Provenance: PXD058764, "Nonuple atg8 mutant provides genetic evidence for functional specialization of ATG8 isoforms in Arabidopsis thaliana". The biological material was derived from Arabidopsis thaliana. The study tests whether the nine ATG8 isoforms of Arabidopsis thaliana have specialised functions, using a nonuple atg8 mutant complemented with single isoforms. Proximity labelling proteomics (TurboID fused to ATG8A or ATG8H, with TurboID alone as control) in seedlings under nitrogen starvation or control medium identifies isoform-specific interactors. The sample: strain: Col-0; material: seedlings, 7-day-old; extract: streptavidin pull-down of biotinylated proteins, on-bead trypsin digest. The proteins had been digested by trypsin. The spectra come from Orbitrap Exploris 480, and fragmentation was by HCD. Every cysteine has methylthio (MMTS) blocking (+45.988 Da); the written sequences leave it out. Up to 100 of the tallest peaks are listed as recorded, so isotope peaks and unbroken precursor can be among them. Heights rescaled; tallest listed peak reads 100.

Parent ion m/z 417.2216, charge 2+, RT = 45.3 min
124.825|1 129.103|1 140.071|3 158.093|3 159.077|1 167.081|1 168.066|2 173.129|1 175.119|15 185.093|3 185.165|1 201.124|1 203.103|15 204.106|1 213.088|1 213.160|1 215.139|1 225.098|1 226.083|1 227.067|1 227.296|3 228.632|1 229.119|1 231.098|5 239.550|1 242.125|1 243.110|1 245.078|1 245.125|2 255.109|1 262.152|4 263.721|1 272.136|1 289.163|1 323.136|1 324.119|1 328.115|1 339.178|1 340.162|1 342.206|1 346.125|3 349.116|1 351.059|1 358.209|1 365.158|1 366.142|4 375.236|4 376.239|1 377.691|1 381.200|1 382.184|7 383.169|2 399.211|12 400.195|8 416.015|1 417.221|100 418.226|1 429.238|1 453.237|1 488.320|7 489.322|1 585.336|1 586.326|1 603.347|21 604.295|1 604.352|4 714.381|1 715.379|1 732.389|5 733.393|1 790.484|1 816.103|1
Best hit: TEDLLSR (prob. 95%)
Modified residues: none; Molecular formula: C34H60N10O14; Calculated mass: 832.4290 Da; Mass error: -0.5 ppm; Matched intensity: 76%; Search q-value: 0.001
Interpreted peaks:
y1 +R	175.119
y2 +S	262.152
y3 +L	375.236
y4 +L	488.320
y5 +D	603.347
y6 +E	732.389
b2 +TE	231.098
b3 +D	346.125
y1-17	158.093
y2-17	245.125
y3-17	358.209
y5-18	585.336
y5-17	586.326
y6-18	714.381
b2-18	213.088
b3-18	328.115
a2	203.103
prec(2+)	417.221
internal-LS-28	173.129
internal-LS	201.124
internal-ED-18	227.067
internal-DL	229.119
internal-ED	245.078
internal-DLLS	429.238
a2 M+1	204.106
y3 M+1	376.239
y4 M+1	489.322
y5 M+1	604.352
y6-18 M+1	715.379
y6 M+1	733.393